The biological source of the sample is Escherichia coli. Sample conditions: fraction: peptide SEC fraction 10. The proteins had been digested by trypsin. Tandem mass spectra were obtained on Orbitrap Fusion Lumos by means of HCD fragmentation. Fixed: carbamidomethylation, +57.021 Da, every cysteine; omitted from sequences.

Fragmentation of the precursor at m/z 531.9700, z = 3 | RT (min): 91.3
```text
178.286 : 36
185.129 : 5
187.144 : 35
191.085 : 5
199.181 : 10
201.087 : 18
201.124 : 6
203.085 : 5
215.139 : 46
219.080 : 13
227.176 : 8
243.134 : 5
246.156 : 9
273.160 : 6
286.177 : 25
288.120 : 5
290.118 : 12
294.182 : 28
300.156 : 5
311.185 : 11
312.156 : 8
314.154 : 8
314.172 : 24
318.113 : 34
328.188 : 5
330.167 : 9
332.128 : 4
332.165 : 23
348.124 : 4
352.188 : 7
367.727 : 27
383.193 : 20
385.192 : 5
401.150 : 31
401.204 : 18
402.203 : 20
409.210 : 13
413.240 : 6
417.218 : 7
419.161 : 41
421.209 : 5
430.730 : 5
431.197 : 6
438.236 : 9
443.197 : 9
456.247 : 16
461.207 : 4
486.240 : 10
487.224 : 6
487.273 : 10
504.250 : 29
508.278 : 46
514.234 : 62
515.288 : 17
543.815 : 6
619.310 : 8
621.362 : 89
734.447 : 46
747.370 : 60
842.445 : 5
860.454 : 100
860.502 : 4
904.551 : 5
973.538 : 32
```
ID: KLFDDAGLILVDFK (secure)
Modified residues: none | Chemical formula: C76H120N16O21 | Calculated monoisotopic mass: 1592.8814 Da | Error: +4.2 ppm | Share of listed intensity explained: 43% | Cleavages seen: 8 of 13 | Taxon: Escherichia coli | Stretches of unproven order: K1-D5, F13-K14
Peak labels:
* 294.182 = y2+
* 409.210 = y3+
* 508.278 = y4+
* 621.362 = y5+
* 311.185 = y5++
* 734.447 = y6+
* 367.727 = y6++
* 904.551 = y8+
* 619.310 = b5+
* 747.370 = b7+
* 860.454 = b8+
* 430.730 = b8++
* 973.538 = b9+
* 487.273 = b9++
* 543.815 = b10++
* 842.445 = b8-H2O+
* 199.181 = int LI-CO
* 227.176 = int LI
* 328.188 = int LVD